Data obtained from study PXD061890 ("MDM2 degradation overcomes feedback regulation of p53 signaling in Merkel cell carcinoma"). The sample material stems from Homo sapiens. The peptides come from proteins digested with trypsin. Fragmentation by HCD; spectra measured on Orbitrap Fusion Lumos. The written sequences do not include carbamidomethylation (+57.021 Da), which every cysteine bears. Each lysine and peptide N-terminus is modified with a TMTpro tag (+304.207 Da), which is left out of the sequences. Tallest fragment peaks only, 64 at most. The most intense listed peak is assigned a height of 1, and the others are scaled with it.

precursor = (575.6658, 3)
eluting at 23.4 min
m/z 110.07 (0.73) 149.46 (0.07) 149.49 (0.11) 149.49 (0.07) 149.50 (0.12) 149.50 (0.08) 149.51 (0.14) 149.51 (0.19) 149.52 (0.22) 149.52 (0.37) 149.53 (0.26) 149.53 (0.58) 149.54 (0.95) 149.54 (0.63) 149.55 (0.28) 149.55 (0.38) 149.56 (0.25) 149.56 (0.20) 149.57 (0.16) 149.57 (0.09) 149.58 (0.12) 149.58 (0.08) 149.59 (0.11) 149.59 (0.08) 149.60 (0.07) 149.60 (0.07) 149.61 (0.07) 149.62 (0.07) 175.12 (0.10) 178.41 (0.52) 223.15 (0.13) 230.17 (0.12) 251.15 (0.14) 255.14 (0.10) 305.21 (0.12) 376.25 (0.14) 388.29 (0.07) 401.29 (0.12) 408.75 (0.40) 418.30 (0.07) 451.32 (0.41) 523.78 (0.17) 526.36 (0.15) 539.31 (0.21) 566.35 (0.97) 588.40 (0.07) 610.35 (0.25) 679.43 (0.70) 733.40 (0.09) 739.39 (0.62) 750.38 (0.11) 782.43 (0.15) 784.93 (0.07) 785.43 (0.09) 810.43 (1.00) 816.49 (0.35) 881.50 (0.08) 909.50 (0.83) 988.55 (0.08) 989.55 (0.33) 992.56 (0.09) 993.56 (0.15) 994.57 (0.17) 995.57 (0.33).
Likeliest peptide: AYAEAVHLDK
Assignment confidence: confident, 99%
Lower-ranked matches: n/a
Modified residues: only the fixed ones; Molecular formula: C66[13C]14H127N15[15N]4O22; Precursor error: +0.1 ppm; Matched intensity: 46%; Bonds covered: 9 of 9; Species: Homo sapiens; Observed mass: 1723.976 Da; Residues whose order the peaks leave open: none
Annotation:
mz,ion
110.07,immonium H
223.15,internal-HL-CO
251.15,internal-HL
305.21,whole tag
376.25,b1
408.75,y4++
451.32,y1
523.78,b7++
539.31,b2
566.35,y2
610.35,b3
679.43,y3
739.39,b4
782.43,a5
810.43,b5
816.49,y4
881.50,a6
909.50,b6